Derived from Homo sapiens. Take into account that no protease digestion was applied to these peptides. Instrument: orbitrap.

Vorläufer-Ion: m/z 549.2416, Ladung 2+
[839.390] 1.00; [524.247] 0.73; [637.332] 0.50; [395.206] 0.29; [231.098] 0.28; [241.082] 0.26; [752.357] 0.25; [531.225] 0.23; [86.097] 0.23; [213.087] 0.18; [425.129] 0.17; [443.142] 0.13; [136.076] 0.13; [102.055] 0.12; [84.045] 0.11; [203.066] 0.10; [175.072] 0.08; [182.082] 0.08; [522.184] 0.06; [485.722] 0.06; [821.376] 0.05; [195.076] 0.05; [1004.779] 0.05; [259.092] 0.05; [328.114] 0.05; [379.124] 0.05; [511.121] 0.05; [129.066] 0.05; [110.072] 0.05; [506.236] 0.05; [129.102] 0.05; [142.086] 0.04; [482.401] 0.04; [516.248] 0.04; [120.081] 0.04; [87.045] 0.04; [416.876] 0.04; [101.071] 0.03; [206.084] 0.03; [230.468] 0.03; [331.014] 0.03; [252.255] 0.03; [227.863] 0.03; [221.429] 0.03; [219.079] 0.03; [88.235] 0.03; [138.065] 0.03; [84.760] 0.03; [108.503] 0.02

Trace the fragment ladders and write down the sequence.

With m/z 549.2416 and charge 2+, the precursor has a neutral mass of 1096.469 Da.

The y-ion series, read from the C-terminus, with a start of 19.018 (water plus a proton):
y1 182.082: +163.064 = Y
y3 395.206: +213.124 = a gap, perhaps G + R, or N + V
y4 524.247: +129.041 = E
y5 637.332: +113.085 = L/I
y6 752.357: +115.025 = D
y7 839.390: +87.033 = S
What is left from the last y ion to MH+: 258.09 = a gap consistent with E + E

These steps get as far as <258.09>SDLE<213.124>Y, leaving the gaps open. I and L are not distinguished.

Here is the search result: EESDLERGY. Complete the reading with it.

258.09: EE, 258.085 by calculation
213.124: RG, 213.123 by calculation
Peptide mass: 1096.467 Da (calculated).

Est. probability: 0.99
Ions assigned: 182.08 [y1]; 395.21 [y3]; 524.25 [y4]; 637.33 [y5]; 752.36 [y6]; 839.39 [y7]; 259.09 [b2]; 506.24 [y4-18]; 821.38 [y7-18]; 241.08 [b2-18]; 328.11 [b3-18]; 443.14 [b4-18]; 102.06 [a1]; 231.10 [a2]; 175.07 [int(SD-28)]; 203.07 [int(SD)]; 84.05 [imm E-18]; 86.10 [imm L/I]; 136.08 [imm Y]